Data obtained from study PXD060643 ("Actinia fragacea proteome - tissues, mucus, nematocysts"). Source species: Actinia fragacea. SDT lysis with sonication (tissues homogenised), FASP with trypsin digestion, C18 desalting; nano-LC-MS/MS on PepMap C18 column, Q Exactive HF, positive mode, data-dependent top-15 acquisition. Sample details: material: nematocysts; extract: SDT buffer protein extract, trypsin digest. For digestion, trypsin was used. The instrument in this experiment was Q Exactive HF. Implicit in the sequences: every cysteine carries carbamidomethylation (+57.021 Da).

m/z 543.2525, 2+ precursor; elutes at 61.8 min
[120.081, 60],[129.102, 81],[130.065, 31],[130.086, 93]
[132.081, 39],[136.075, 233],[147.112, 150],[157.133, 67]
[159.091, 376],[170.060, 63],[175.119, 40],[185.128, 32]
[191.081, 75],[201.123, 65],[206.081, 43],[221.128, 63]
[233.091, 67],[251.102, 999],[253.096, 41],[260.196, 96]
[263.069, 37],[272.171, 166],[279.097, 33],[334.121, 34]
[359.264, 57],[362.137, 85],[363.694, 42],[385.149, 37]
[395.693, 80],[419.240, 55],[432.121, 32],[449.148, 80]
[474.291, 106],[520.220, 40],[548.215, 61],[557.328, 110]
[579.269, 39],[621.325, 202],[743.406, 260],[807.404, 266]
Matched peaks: 251.102 (a2), 159.091 (imm(W)), 807.404 (y6), 743.406 (y6-CH4SO), 136.075 (imm(Y)), 621.325 (y5), 147.112 (y1), 557.328 (y5-CH4SO), 474.291 (y4), 260.196 (y2), 130.086 (y1-NH3), 362.137 (int M(ox)DV), 129.102 (y1-H2O), 395.693 (y6-NH3²⁺), 449.148 (int WM(ox)D), 548.215 (b4-CH4SO), 359.264 (y3), 263.069 (int M(ox)D), 334.121 (int WM(ox)), 279.097 (b2)
Top candidate: DYWM(ox)DVLK - very strong
PTMs: oxidation on M4
Molecular formula: C50H72N10O15S
Calculated mass: 1084.4899 Da
Error: +0.5 ppm
Protein: phosphoenolpyruvate carboxykinase (GTP) (LOC116303070, A0A6P8IMW7)
Protein positions: 604-611
Residues the ladder does not order: D1-Y2